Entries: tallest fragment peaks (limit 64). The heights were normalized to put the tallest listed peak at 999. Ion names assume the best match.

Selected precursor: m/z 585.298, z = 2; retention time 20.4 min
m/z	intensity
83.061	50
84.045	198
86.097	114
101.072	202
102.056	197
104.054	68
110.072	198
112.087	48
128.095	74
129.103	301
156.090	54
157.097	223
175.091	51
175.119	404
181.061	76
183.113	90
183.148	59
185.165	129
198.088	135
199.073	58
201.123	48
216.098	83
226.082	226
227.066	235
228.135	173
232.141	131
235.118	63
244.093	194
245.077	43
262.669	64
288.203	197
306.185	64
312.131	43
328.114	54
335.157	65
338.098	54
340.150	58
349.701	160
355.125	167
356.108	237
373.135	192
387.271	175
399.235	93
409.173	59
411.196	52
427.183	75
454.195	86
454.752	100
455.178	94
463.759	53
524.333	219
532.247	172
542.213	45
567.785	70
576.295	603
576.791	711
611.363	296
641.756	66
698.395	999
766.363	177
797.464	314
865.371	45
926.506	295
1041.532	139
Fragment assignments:
| m/z | ion |
|---|---|
| 175.119 | y_1+ +R |
| 288.203 | y_2+ +L |
| 387.271 | y_3+ +V |
| 524.333 | y_4+ +H |
| 611.363 | y_5+ +S |
| 306.185 | y_5++ |
| 698.395 | y_6+ +S |
| 349.701 | y_6++ |
| 797.464 | y_7+ +V |
| 399.235 | y_7++ |
| 926.506 | y_8+ +E |
| 463.759 | y_8++ |
| 1041.532 | y_9+ +D |
| 244.093 | b_2+ +QD |
| 373.135 | b_3+ +E |
| 454.752 | y_8-H2O++ |
| 226.082 | b_2-H2O+ |
| 227.066 | b_2-NH3+ |
| 355.125 | b_3-H2O+ |
| 356.108 | b_3-NH3+ |
| 454.195 | b_4-H2O+ |
| 455.178 | b_4-NH3+ |
| 542.213 | b_5-NH3+ |
| 865.371 | b_8-NH3+ |
| 101.072 | a_1+ |
| 216.098 | a_2+ |
| 576.295 | p-H2O++ |
| 576.791 | p-NH3++ |
| 245.077 | internal DE |
| 312.131 | internal SSH |
| 411.196 | internal VSSH |
| 84.045 | immonium E-H2O |
| 86.097 | immonium L/I |
| 102.056 | immonium E |
| 110.072 | immonium H |
| 112.087 | immonium R-NH3 |
Rank 1: QDEVSSHVLR
Estimated probability: 0.99
Cleavages seen: 9 of 9
From protein: 3,4-dihydroxy-2-butanone 4-phosphate synthase (ribB, A1B2B1)
Location: 316-325
Species: Paracoccus denitrificans
Observed mass: 1168.581 Da

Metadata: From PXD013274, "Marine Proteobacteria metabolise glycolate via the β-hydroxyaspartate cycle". The sample comes from Paracoccus denitrificans PD1222. Conditions of this sample: strain: PD1222; material: cells; time: mid-exponential phase; extract: SDS lysate, tryptic peptides (SP3). Digestion enzyme: trypsin. Which instrument? Q Exactive.